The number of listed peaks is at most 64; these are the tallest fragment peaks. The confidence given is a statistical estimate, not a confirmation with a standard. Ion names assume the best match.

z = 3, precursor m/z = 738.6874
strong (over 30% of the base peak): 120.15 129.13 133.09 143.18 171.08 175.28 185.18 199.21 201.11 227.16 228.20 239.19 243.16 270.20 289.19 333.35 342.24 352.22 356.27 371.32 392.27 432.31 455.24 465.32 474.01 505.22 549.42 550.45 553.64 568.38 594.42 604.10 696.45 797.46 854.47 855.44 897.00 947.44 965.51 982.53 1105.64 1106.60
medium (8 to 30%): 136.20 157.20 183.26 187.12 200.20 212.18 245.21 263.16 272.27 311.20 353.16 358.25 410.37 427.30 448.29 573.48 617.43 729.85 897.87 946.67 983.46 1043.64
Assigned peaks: {"175.28": "y1", "333.35": "y3", "448.29": "y4", "549.42": "y5", "696.45": "y6", "797.46": "y7", "854.47": "y8", "982.53": "y9", "228.20": "b2", "356.27": "b3", "455.24": "b4", "568.38": "b5", "358.25": "b6^2", "157.20": "y1-H2O", "245.21": "y2-NH3", "427.30": "a4", "120.15": "imm. F", "855.44": "y8 iso1", "983.46": "y9 iso1"}
Top candidate: INQVIFDELC(cam)QGTFTDASR (99%)
Modified residues: carbamidomethylation on C10

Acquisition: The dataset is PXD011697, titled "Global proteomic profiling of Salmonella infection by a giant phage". The sample: organism: Salmonella enterica serovar Typhimurium; material: cells; medium: M9CA medium with glucose. Protease for the digest: trypsin. Run on Orbitrap Fusion Lumos. MS2 resolution: low (0.5 m/z tolerance).